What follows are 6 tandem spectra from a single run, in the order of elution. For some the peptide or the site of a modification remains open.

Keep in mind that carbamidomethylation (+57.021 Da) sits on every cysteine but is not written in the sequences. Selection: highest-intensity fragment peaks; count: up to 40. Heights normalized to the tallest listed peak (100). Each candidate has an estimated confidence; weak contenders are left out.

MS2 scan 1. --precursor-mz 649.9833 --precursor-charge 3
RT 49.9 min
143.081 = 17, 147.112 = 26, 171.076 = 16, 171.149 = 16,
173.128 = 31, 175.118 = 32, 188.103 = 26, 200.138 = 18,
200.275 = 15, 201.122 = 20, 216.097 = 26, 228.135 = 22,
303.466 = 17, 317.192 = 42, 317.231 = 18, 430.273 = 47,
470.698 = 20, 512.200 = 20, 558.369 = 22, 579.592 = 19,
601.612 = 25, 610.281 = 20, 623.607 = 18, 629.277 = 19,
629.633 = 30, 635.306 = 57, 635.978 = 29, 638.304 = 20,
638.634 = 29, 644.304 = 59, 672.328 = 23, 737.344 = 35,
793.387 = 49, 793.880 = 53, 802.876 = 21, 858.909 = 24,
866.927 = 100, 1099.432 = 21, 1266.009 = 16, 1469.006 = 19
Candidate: NTFIEHNEINRIPANK, carrying a calcium ion in place of two protons (+37.947 Da) at an undetermined site
Estimated probability: 40%
Also possible: none
Ions assigned:
y_1 147.112
a_2 188.103
b_2 216.097
b_8^2+ 512.200
parent-NH3^3+ 644.304
y_11^2+ 672.328
y_13^2+ 793.387
y_14^2+ 866.927

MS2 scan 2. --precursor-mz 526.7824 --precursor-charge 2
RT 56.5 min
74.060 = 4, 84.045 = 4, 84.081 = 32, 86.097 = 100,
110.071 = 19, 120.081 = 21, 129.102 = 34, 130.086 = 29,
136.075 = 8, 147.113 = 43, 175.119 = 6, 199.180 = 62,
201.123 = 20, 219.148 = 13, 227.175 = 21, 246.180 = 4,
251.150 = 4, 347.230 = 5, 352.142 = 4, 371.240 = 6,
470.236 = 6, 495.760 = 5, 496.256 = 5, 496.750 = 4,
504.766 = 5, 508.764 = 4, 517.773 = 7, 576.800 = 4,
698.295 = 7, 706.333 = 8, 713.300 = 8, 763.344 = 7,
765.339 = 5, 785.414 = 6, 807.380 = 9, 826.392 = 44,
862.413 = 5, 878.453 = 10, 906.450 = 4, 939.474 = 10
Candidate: IILNDDTVK plus a sodium ion in place of a proton (+21.982 Da), site not determined
Estimated probability: 90%
Also possible: none
Species: Bacillus atrophaeus
Ions assigned:
immonium T 74.060
immonium K-NH3 84.081
immonium L/I 86.097
y_1-H2O 129.102
y_1-NH3 130.086
y_1 147.113
a_2 199.180
int(TV) 201.123
b_2 227.175
y_2 246.180
y_3 347.230
y_8^2+ 470.236
parent-H2O^2+ 517.773
b_6 706.333
y_6 713.300
b_7 807.380
y_7 826.392
a_8 878.453
b_8 906.450
y_8 939.474

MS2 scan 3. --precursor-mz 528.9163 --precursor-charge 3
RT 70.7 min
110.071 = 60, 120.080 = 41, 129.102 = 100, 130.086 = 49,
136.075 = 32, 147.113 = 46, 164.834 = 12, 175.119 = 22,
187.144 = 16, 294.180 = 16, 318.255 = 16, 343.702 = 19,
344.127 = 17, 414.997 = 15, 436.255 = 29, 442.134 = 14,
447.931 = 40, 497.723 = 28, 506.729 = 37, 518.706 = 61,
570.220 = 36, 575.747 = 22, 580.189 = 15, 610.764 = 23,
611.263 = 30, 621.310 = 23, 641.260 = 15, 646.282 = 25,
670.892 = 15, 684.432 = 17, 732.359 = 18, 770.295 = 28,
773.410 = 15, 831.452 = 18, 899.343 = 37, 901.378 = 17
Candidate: M(+15.99)D(-18.01)VPEAEEHLAAFK
Estimated probability: 85%
Also possible: none
Chemical formula: C70H105N17O23S
Theoretical neutral mass: 1583.7290 Da
Species: Bacillus atrophaeus
Ions assigned:
immonium H 110.071
immonium F 120.080
y_1-H2O 129.102
y_1-NH3 130.086
y_1 147.113
y_2 294.180
y_6^2+ 343.702
b_3 344.127
y_4 436.255
b_9^2+ 518.706
b_5 570.220
b_11^2+ 610.764
b_11^2+ M+1 611.263
y_11^2+ 621.310
b_6 641.260
b_12^2+ 646.282
b_7 770.295
b_8 899.343

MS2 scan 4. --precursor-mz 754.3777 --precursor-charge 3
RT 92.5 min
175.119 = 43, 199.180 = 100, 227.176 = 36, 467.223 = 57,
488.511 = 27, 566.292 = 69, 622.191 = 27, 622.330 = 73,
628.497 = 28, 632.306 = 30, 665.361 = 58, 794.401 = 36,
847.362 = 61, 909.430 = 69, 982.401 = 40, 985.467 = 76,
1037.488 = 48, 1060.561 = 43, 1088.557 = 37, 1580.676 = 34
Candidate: LIEGTKAFEAYQDEVVYER selected as M+1
Estimated probability: 99%
Also possible: none
Chemical formula: C102H154N24O34
Theoretical neutral mass: 2259.1059 Da
Species: Bacillus atrophaeus
Ions assigned:
y_1 175.119
a_2 199.180
b_2 227.176
y_3 467.223
y_4 566.292
y_5 665.361
y_6 794.401
y_7 909.430
y_8 1037.488
b_10 1060.561

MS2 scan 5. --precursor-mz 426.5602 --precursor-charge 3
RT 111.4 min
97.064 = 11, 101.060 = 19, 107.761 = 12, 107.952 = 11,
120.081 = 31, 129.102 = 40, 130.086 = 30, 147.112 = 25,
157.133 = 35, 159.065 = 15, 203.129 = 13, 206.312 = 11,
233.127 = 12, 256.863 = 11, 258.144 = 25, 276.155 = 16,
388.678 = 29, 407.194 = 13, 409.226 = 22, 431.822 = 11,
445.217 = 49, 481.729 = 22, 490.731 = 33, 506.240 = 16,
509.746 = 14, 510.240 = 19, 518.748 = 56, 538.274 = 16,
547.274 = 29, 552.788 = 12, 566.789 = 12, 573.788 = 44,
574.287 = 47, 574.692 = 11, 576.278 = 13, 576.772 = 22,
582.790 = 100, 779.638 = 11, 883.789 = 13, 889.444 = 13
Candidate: LAIPVIEDLEK with a calcium ion in place of two protons (+37.947 Da); the site is not settled
Estimated probability: 90%
Also possible: none
Species: Bacillus atrophaeus
Ions assigned:
y_1-H2O 129.102
y_1-NH3 130.086
y_1 147.112
a_2 157.133
y_2-H2O 258.144
y_2 276.155
y_8-H2O^2+ 481.729
y_8^2+ 490.731
y_9-H2O^2+ 538.274
y_9^2+ 547.274
y_10-H2O^2+ 573.788
y_10-NH3^2+ 574.287
y_10^2+ 582.790

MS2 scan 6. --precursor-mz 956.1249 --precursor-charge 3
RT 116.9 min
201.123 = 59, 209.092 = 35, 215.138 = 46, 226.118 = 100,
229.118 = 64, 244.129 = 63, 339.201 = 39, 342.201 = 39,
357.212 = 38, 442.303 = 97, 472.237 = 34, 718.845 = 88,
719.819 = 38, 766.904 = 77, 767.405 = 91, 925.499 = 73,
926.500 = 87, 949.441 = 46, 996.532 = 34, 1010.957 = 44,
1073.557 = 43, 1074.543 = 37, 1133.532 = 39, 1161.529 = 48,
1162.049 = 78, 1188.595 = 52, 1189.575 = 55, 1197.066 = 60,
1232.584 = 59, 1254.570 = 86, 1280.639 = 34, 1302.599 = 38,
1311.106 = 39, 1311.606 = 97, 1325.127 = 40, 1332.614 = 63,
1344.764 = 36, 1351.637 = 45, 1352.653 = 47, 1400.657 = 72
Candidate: no reliable match

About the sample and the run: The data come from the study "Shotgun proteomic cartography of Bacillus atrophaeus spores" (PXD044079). Organism: Bacillus atrophaeus ATCC 9372. Protein cleavage by trypsin. Run on Q Exactive HF.